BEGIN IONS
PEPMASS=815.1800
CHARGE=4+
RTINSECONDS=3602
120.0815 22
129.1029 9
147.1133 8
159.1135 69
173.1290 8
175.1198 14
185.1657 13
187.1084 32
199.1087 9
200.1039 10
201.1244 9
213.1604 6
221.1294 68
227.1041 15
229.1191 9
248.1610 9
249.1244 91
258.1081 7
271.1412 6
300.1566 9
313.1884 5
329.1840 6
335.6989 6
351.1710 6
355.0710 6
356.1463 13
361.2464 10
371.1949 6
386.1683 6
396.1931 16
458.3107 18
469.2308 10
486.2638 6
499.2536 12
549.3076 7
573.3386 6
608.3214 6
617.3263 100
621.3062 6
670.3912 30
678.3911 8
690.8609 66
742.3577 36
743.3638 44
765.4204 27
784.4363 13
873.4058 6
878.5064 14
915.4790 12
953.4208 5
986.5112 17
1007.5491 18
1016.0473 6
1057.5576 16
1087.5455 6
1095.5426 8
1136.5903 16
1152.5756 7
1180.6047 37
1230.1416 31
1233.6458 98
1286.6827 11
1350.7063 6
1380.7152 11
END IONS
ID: GGKPKVQVEYKGETKTFFPEEISSMVLTK, 90%
Formula: C148H237N35O45S
Calculated mass: 3256.7054 Da
Precursor error: -4.4 ppm
Explained intensity: 38%
From protein: Heat shock-related 70 kDa protein 2 (HSPA2, P54652)
Protein's organism: Homo sapiens
Order not shown by the fragments: G1-F17, S24-V26
Peak identities:
120.0815  immonium F
129.1029  y1-H2O+
147.1133  y1+
248.1610  y2+
356.1463  internal-PEE
361.2464  y3+
396.1931  internal-TFF
469.2308  internal-PEEI
608.3214  y11-H2O++
617.3263  y11++
678.3911  y6+
690.8609  y12++
765.4204  y7+
878.5064  y8+
1007.5491  y9+
1136.5903  y10+
1233.6458  y11+
1380.7152  y12+

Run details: The sample analysed here came from Homo sapiens. Fragmentation: HCD.